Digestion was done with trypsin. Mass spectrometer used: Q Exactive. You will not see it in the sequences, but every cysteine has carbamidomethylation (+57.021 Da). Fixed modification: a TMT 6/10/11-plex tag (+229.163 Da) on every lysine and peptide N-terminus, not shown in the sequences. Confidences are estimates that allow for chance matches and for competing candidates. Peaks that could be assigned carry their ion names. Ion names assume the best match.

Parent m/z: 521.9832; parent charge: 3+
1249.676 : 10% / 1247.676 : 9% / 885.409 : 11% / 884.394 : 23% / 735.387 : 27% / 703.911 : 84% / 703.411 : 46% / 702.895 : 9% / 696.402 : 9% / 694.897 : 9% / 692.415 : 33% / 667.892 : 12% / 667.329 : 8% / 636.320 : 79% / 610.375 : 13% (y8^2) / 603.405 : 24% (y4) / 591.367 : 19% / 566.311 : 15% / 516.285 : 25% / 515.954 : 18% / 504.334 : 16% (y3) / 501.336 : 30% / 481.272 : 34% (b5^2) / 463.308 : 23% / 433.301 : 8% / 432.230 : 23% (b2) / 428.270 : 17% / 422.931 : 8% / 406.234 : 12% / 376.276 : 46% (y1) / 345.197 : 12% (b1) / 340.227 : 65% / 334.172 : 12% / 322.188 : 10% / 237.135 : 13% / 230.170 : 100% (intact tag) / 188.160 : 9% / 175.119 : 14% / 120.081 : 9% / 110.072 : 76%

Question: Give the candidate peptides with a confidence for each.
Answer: DSGKDVGAK (99%)